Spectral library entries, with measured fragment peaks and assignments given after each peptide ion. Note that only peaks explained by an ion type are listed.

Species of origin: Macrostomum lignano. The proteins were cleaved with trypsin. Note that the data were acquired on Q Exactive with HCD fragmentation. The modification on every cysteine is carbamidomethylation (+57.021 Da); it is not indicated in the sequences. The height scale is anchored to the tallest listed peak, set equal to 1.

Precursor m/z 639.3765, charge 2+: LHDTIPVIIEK
mz 102.055 intensity 0.104 = imm. E / mz 110.072 intensity 0.492 = imm. H / mz 129.102 intensity 0.361 = y(1)-18 / mz 130.086 intensity 0.189 = y(1)-17 / mz 147.113 intensity 0.364 = y(1) / mz 169.133 intensity 0.119 = int PV-28 / mz 197.128 intensity 0.227 = int PV / mz 215.139 intensity 0.078 = int TI /
mz 223.155 intensity 0.328 = a(2) / mz 243.134 intensity 0.062 = int IE / mz 251.150 intensity 1.000 = b(2) / mz 253.093 intensity 0.228 = int HD / mz 258.145 intensity 0.301 = y(2)-18 / mz 276.155 intensity 0.242 = y(2) / mz 310.212 intensity 0.326 = int IPV / mz 339.184 intensity 0.060 = b(6)^2+ /
mz 366.177 intensity 0.209 = b(3) / mz 389.239 intensity 0.245 = y(3) / mz 423.296 intensity 0.129 = int IPVI / mz 449.214 intensity 0.157 = b(4)-18 / mz 467.225 intensity 0.188 = b(4) / mz 502.323 intensity 0.135 = y(4) / mz 562.298 intensity 0.144 = b(5)-18 / mz 573.829 intensity 0.063 = y(10)-18^2+ /
mz 580.309 intensity 0.172 = b(5) / mz 582.834 intensity 0.262 = y(10)^2+ / mz 698.444 intensity 0.426 = y(6) / mz 758.420 intensity 0.070 = b(7)-18 / mz 776.430 intensity 0.185 = b(7) / mz 889.514 intensity 0.107 = b(8) / mz 912.575 intensity 0.119 = y(8) / mz 1027.603 intensity 0.274 = y(9)
Confidence: 0.99

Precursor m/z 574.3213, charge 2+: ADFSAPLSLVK
mz 120.081 intensity 1.000 = imm. F / mz 129.102 intensity 0.050 = y(1)-18 / mz 130.086 intensity 0.052 = y(1)-17 / mz 147.113 intensity 0.077 = y(1) / mz 159.076 intensity 0.107 = a(2) / mz 169.097 intensity 0.021 = int AP / mz 183.149 intensity 0.038 = int PL-28 / mz 187.071 intensity 0.139 = b(2) /
mz 201.123 intensity 0.036 = int LS / mz 207.113 intensity 0.077 = int FS-28 / mz 211.144 intensity 0.051 = int PL / mz 217.097 intensity 0.107 = int FS-18 / mz 235.108 intensity 0.133 = int FS / mz 246.181 intensity 0.048 = y(2) / mz 263.102 intensity 0.022 = int DF / mz 280.165 intensity 0.042 = int PLS-18 /
mz 298.176 intensity 0.082 = int PLS / mz 328.720 intensity 0.045 = y(6)^2+ / mz 334.139 intensity 0.030 = b(3) / mz 359.265 intensity 0.041 = y(3) / mz 403.161 intensity 0.049 = b(4)-18 / mz 411.260 intensity 0.091 = int PLSL / mz 446.297 intensity 0.079 = y(4) / mz 474.197 intensity 0.023 = b(5)-18 /
mz 510.328 intensity 0.056 = int PLSLV / mz 656.433 intensity 0.314 = y(6) / mz 727.470 intensity 0.125 = y(7) / mz 814.502 intensity 0.173 = y(8) / mz 961.572 intensity 0.040 = y(9)
Confidence: 0.99

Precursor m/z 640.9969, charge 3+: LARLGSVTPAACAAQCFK
mz 120.081 intensity 0.131 = imm. F / mz 129.102 intensity 0.220 = y(1)-18 / mz 130.086 intensity 0.260 = y(1)-17 / mz 133.043 intensity 0.439 = imm. C(cam) / mz 141.102 intensity 0.843 = int PA-28 / mz 147.113 intensity 0.341 = y(1) / mz 169.097 intensity 0.974 = int PA / mz 199.108 intensity 0.087 = int TP /
mz 200.104 intensity 0.077 = int AQ / mz 204.080 intensity 0.185 = int AC-28 / mz 232.075 intensity 0.244 = int AC / mz 240.134 intensity 0.525 = int PAA / mz 270.145 intensity 0.082 = int TPA / mz 294.181 intensity 0.228 = y(2) / mz 303.112 intensity 0.193 = int AAC / mz 341.229 intensity 0.100 = b(3) /
mz 360.134 intensity 0.097 = int AQC / mz 374.150 intensity 0.071 = int AACA / mz 390.739 intensity 0.157 = b(8)-18^2+ / mz 399.745 intensity 0.227 = b(8)^2+ / mz 400.166 intensity 0.100 = int PAAC / mz 431.171 intensity 0.099 = int CAAQ / mz 439.266 intensity 0.137 = b(9)-18^2+ / mz 442.691 intensity 0.119 = y(7)^2+ /
mz 448.271 intensity 0.184 = b(9)^2+ / mz 454.211 intensity 0.547 = y(3) / mz 483.791 intensity 0.090 = b(10)^2+ / mz 562.254 intensity 0.372 = y(10)^2+ / mz 564.260 intensity 0.099 = y(4)-18 / mz 565.242 intensity 0.165 = y(4)-17 / mz 580.357 intensity 0.065 = b(6)-18 / mz 582.271 intensity 0.271 = y(4) /
mz 598.367 intensity 0.225 = b(6) / mz 653.307 intensity 0.625 = y(5) / mz 669.441 intensity 0.305 = a(7) / mz 697.435 intensity 0.490 = b(7) / mz 724.344 intensity 0.605 = y(6) / mz 770.487 intensity 0.373 = a(8) / mz 780.472 intensity 0.412 = b(8)-18 / mz 798.483 intensity 1.000 = b(8) /
mz 884.375 intensity 0.507 = y(7) / mz 938.580 intensity 0.130 = a(10) / mz 955.412 intensity 0.479 = y(8) / mz 966.572 intensity 0.156 = b(10) / mz 1009.614 intensity 0.081 = a(11) / mz 1026.445 intensity 0.219 = y(9) / mz 1037.609 intensity 0.178 = b(11) / mz 1123.500 intensity 0.261 = y(10)
Confidence: 0.99

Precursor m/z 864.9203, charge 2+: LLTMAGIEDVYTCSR
mz 104.053 intensity 0.094 = imm. M / mz 136.076 intensity 0.134 = imm. Y / mz 171.113 intensity 0.064 = int GI / mz 175.119 intensity 0.258 = y(1) / mz 197.129 intensity 0.129 = int LT-18 / mz 199.181 intensity 0.626 = a(2) / mz 203.085 intensity 0.074 = int MA / mz 205.101 intensity 0.220 = int TM-28 /
mz 215.139 intensity 0.137 = int LT / mz 227.176 intensity 0.612 = b(2) / mz 233.096 intensity 0.297 = int TM / mz 242.150 intensity 0.083 = int AGI / mz 260.106 intensity 0.090 = int MAG / mz 262.151 intensity 0.083 = y(2) / mz 286.122 intensity 0.058 = int TMA-18 / mz 304.132 intensity 0.229 = int TMA /
mz 310.212 intensity 0.415 = b(3)-18 / mz 328.170 intensity 0.075 = int LTM-18 / mz 328.223 intensity 0.577 = b(3) / mz 346.180 intensity 0.077 = int LTM / mz 361.154 intensity 0.100 = int TMAG / mz 405.156 intensity 0.037 = y(3)-17 / mz 417.216 intensity 0.183 = int LTMA / mz 422.182 intensity 0.109 = y(3) /
mz 441.252 intensity 0.037 = b(4)-18 / mz 523.230 intensity 0.237 = y(4) / mz 559.329 intensity 0.036 = a(6) / mz 569.313 intensity 0.068 = b(6)-18 / mz 587.323 intensity 0.035 = b(6) / mz 686.292 intensity 0.311 = y(5) / mz 785.362 intensity 0.459 = y(6) / mz 900.389 intensity 0.352 = y(7) /
mz 1011.421 intensity 0.039 = y(8)-18 / mz 1029.431 intensity 0.816 = y(8) / mz 1142.519 intensity 0.189 = y(9) / mz 1199.538 intensity 1.000 = y(10) / mz 1270.574 intensity 0.636 = y(11) / mz 1401.614 intensity 0.197 = y(12) / mz 1502.660 intensity 0.203 = y(13)
Confidence: 0.99